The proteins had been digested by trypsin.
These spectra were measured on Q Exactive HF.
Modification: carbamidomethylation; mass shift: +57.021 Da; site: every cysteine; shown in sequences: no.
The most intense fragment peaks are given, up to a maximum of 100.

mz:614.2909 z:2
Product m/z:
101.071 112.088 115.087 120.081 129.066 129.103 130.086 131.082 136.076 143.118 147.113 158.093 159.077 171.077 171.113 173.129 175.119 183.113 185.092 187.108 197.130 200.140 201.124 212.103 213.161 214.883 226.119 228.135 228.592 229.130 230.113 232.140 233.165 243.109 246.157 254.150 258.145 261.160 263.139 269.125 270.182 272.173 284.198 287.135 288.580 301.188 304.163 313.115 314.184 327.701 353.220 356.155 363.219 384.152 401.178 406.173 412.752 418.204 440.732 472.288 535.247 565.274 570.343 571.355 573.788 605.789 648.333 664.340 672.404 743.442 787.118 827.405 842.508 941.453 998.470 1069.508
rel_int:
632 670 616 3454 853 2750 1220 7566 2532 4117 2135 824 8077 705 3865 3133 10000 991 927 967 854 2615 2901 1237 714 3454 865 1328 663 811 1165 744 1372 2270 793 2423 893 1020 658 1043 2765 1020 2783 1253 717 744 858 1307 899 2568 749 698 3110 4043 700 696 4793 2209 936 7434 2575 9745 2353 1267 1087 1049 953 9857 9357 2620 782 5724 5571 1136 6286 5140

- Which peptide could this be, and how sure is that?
  SAAGNYVFNER
ID confidence: confident

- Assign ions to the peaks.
  175.119 -> y1, 304.163 -> y2, 418.204 -> y3, 565.274 -> y4, 664.340 -> y5, 827.405 -> y6, 941.453 -> y7, 998.470 -> y8, 1069.508 -> y9, 159.077 -> b2, 230.113 -> b3, 287.135 -> b4, 401.178 -> b5, 158.093 -> y1-NH3, 212.103 -> b3-H2O, 269.125 -> b4-H2O, 384.152 -> b5-NH3, 131.082 -> a2, 101.071 -> AG-CO internal, 129.066 -> AG internal, 243.109 -> AGN internal, 263.139 -> YV internal, 406.173 -> AGNY internal, 112.088 -> R-NH3 immonium, 120.081 -> F immonium, 136.076 -> Y immonium

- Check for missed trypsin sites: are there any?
  No site was missed.

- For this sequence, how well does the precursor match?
  The expected m/z is 614.2913, making the error -0.6 ppm.

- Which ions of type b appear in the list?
  b2, b3, b4 and b5.